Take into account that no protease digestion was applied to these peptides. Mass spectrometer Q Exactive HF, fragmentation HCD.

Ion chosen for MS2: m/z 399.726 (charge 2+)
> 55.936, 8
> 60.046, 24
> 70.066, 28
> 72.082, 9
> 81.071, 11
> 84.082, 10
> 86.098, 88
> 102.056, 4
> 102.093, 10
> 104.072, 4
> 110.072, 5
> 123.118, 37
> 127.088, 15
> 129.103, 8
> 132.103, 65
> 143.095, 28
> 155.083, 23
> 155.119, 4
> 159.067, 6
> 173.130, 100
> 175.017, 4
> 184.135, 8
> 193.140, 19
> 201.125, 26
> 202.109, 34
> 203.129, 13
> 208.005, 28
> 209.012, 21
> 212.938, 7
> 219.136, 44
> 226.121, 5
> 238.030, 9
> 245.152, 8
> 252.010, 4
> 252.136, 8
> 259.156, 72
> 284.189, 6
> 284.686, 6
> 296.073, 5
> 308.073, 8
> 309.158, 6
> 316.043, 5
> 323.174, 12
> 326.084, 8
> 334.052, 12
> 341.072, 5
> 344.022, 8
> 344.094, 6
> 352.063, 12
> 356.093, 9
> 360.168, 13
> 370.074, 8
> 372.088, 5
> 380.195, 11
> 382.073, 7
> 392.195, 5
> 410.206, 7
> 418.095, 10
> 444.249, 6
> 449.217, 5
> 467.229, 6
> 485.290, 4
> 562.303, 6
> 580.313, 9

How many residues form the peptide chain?
9 amino acid residues.

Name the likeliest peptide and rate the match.
GPPGTGLTV (90%)

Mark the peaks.
immonium P (70.066); immonium V (72.082); immonium L/I (86.098); a2 (127.088); b2 (155.083); y2-H2O (201.125); y2 (219.136); b3 (252.136); b4 (309.158); b5-H2O (392.195); b5 (410.206); b6-H2O (449.217); b6 (467.229); b7-H2O (562.303); b7 (580.313)

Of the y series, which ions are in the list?
y2.

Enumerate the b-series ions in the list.
b2, b3, b4, b5, b6 and b7.

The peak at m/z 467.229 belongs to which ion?
The ion b6 gives the peak at m/z 467.229; it corresponds to the first 6 residues (GPPGTG), charge 1+.